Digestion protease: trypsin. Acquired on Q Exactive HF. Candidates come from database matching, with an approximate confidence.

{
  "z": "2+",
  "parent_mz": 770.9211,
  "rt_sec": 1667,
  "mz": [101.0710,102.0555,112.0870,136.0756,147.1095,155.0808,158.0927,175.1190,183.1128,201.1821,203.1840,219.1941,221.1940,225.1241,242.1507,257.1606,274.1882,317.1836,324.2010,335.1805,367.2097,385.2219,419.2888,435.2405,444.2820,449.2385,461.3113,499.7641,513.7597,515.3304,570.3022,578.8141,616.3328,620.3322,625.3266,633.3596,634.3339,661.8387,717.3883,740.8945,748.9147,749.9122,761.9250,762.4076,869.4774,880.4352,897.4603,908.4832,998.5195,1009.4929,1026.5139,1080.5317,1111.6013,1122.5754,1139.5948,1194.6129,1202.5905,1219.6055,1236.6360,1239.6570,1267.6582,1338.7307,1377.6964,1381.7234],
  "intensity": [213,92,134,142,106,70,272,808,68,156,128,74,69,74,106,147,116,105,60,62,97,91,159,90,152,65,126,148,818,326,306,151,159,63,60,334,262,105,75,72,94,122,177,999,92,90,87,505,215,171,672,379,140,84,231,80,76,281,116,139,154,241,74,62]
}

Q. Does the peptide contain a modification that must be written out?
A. Yes, as follows: an iTRAQ 8-plex tag on the N-terminus.

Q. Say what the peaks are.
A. 175.1190 y1 +R, 274.1882 y2 +V, 515.3304 y4 +LQ, 908.4832 y7 +TYE, 1080.5317 y9 +GD, 461.3113 b1 +[+304.2054]-R, 633.3596 b3 +GD, 897.4603 b5 +TY, 449.2385 b5++, 1026.5139 b6 +E, 513.7597 b6++, 1139.5948 b7 +L, 570.3022 b7++, 1267.6582 b8 +Q, 634.3339 b8++, 158.0927 y1-NH3, 257.1606 y2-NH3, 385.2219 y3-NH3, 616.3328 b3-NH3, 717.3883 b4-NH3, 880.4352 b5-NH3, 1009.4929 b6-NH3, 1122.5754 b7-NH3, 625.3266 b8-H2O++, 869.4774 a5, 998.5195 a6, 1111.6013 a7, 1239.6570 a8, 761.9250 parent-H2O++, 762.4076 parent-NH3++, 242.1507 LQ internal, 101.0710 imm(Q), 102.0555 imm(E), 112.0870 imm(R-NH3), 136.0756 imm(Y)

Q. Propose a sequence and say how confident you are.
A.
* [+304.2054]-RGDTYELQVR (99%)